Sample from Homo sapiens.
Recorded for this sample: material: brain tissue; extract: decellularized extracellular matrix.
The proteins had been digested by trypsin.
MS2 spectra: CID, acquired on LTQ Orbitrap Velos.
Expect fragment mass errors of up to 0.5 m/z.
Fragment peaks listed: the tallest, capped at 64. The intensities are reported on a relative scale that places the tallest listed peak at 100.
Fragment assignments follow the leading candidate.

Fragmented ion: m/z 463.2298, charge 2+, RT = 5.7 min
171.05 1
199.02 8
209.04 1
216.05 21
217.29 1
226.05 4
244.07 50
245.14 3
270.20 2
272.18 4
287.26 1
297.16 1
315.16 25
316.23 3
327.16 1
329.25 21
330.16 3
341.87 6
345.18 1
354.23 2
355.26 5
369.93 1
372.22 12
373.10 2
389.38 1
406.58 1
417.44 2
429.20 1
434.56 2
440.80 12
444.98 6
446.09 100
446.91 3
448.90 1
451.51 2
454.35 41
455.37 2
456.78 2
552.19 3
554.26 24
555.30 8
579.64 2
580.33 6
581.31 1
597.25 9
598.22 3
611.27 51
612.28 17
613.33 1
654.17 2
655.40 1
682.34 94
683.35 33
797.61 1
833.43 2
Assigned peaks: 272.18 y2 +PR, 329.25 y3 +G, 554.26 y5 +PQ, 611.27 y6 +G, 682.34 y7 +A, 341.87 y7++, 244.07 b2 +GE(cam), 315.16 b3 +A, 372.22 b4 +G, 597.25 b6 +PQ, 226.05 b2-H2O, 354.23 b4-H2O, 580.33 b6-NH3, 216.05 a2, 454.35 parent-H2O++, 373.10 b4 iso1, 555.30 y5 iso1, 581.31 b6-NH3 iso1, 598.22 b6 iso1, 612.28 y6 iso1, 683.35 y7 iso1
Leading candidate: GE(cam)AGPQGPR
Match probability: 40%
Runners-up: (cam)-GEAGPQGPR 25%; none of these 35%
Too few site-determining ions to place the modification firmly.
Neutral mass: 924.445 Da